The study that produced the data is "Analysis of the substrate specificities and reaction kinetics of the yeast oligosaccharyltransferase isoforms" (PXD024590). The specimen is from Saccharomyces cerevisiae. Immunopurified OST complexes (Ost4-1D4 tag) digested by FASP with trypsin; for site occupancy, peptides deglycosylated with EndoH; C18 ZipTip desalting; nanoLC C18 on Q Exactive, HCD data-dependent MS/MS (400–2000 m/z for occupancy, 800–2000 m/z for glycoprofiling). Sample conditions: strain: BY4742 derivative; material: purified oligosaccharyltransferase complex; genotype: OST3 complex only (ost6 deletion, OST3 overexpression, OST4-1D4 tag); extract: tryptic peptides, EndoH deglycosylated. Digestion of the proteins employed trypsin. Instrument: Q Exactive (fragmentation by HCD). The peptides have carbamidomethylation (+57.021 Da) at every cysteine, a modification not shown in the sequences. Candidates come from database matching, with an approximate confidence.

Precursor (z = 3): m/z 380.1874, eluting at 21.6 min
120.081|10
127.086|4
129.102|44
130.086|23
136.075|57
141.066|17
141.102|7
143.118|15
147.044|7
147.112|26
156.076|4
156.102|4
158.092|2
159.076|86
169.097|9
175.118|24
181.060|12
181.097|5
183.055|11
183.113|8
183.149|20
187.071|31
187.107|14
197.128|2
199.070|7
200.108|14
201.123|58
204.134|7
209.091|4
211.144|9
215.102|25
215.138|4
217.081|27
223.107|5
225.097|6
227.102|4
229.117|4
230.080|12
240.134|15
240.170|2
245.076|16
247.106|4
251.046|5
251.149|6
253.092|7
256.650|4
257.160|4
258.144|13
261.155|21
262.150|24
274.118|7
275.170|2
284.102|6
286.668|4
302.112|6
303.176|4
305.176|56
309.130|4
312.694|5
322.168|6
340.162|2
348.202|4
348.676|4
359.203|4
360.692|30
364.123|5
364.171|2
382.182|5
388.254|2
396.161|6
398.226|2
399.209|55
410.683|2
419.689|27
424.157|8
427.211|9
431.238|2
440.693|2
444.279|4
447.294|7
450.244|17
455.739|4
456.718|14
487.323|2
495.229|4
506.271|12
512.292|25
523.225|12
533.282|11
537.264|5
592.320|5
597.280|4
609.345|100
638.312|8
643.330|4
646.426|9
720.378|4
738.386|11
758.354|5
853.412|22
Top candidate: DAVDEPLHSR 99%
Molecular formula: C47H75N15O18
Mass error: -0.9 ppm
Share of listed intensity explained: 40%
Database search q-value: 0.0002
Protein match: 1-phosphatidylinositol 3-phosphate 5-kinase FAB1 (FAB1, P34756)
Location: 1702-1711
Measured neutral mass: 1137.540 Da
Order not shown by the fragments: D1-A2
Fragment assignments:
m/z 158.092: y1-NH3
m/z 159.076: a2
m/z 175.118: y1
m/z 187.071: b2
m/z 200.108: y3^2
m/z 256.650: y4^2
m/z 258.144: a3
m/z 262.150: y2
m/z 305.176: y5^2
m/z 348.202: PLH internal
m/z 360.692: y6-H2O^2
m/z 382.182: y3-NH3
m/z 399.209: y3
m/z 427.211: y7^2
m/z 512.292: y4
m/z 592.320: y5-NH3
m/z 609.345: y5
m/z 720.378: y6-H2O
m/z 738.386: y6
m/z 853.412: y7